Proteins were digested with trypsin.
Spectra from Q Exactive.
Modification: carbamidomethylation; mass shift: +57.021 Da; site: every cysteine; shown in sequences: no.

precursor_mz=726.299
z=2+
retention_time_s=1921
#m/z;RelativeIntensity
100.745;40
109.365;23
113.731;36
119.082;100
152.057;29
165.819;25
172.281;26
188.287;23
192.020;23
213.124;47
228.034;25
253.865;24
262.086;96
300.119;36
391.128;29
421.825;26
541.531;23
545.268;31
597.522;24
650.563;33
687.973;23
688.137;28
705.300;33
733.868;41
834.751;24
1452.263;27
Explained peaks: y5 = 545.268, y6 +C = 705.300, b2 +TC = 262.086, b3 +E = 391.128
Leading candidate: TCEIQDCPEGSR
Match confidence: 0.90
Modifications: only the fixed ones
Monoisotopic mass: 1450.5817 Da
Bonds covered: 4 of 11
Precursor neutral mass: 1450.583 Da
Residues whose order the peaks leave open: T1-C2, I4-D6, P8-R12